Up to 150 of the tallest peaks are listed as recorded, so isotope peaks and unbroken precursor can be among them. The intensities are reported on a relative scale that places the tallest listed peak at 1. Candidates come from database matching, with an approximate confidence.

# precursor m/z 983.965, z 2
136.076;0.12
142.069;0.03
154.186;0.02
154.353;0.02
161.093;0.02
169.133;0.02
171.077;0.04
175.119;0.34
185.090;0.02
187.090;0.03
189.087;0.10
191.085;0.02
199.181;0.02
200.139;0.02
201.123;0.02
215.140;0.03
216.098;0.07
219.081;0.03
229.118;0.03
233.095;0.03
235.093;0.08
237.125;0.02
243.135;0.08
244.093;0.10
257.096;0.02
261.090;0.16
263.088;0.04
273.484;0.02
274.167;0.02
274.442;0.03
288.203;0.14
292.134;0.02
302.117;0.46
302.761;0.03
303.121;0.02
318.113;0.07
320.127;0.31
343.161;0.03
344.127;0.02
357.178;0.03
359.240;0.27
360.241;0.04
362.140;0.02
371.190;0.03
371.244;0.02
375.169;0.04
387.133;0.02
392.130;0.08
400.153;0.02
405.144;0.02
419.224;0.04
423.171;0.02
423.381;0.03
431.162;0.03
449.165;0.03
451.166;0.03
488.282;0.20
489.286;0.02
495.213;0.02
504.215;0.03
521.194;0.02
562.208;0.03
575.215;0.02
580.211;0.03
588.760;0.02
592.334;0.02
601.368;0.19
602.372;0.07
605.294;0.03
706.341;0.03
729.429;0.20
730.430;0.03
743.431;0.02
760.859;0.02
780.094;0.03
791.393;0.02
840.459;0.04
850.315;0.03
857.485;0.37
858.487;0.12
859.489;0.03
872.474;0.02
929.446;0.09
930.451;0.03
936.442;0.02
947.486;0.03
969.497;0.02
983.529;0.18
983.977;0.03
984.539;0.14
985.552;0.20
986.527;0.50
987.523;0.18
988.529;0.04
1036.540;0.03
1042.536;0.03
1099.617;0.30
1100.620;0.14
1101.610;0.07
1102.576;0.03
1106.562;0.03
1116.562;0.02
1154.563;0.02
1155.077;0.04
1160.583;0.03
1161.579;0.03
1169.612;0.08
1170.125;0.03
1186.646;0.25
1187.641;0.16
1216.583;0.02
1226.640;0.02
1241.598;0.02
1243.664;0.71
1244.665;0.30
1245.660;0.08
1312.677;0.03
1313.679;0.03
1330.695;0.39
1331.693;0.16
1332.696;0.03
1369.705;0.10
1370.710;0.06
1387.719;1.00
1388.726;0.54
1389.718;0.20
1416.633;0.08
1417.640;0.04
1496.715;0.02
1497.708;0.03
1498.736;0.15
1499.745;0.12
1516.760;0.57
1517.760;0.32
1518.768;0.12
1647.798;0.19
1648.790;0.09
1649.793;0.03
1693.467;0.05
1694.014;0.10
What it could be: {"TSMMEGSGSLEQQLEALR": 0.99}
PTMs: none; Intensity explained: 78%; Cleavages seen: 16 of 17; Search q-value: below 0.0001; Protein: Spectrin alpha chain (alpha-Spec, P13395); Stretches of unproven order: T1-S2
What each peak is: y13 = 1387.719; y11 = 1243.664; y14 = 1516.760; y13 M+1 = 1388.726; y8 = 986.527; b3-H2O = 302.117; y12 = 1330.695; y7 = 857.485; y1 = 175.119; y14 M+1 = 1517.760; b3 = 320.127; y9 = 1099.617; y11 M+1 = 1244.665; y3 = 359.240; y10 = 1186.646; y13 M+2 = 1389.718; y4 = 488.282; y6 = 729.429; y15 = 1647.798; y5 = 601.368; y8 M+1 = 987.523; y12 M+1 = 1331.693; int(ME) = 261.090; y10 M+1 = 1187.641; y2 = 288.203; y9 M+1 = 1100.620; y7 M+1 = 858.487; y14 M+2 = 1518.768; b2 = 189.087; y13-H2O = 1369.705; y15 M+1 = 1648.790; y10-NH3 = 1169.612; y11 M+2 = 1245.660; int(MM-CO) = 235.093; int(LE) = 243.135; int(MME) = 392.130; int(MEG) = 318.113; y5 M+1 = 602.372; y13-H2O M+1 = 1370.710; int(MM) = 263.088; y7-NH3 = 840.459; b2-H2O = 171.077; y8 M+2 = 988.529; y3 M+1 = 360.241; b4 = 451.166; y6 M+1 = 730.430; y12-H2O = 1312.677; int(LE-CO) = 215.140; y15 M+2 = 1649.793; y12 M+2 = 1332.696; y7 M+2 = 859.489; b9-H2O = 850.315; y12-H2O M+1 = 1313.679; int(ME-CO) = 233.095; int(SM) = 219.081; int(LEQ) = 371.190; b5 = 580.211; a4 = 423.171; y11-NH3 = 1226.640; a2 = 161.093; b3-H2O M+1 = 303.121; y4 M+1 = 489.286; y8-NH3 = 969.497; int(SL) = 201.123; int(SM-CO) = 191.085; a3 = 292.134; int(MEGS) = 405.144

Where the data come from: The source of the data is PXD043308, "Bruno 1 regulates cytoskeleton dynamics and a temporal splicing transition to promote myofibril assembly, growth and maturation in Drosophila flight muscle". Source organism: Drosophila melanogaster. The sample: material: flight muscle. Protease for the digest: trypsin. Spectra were recorded on Q Exactive HF using HCD fragmentation.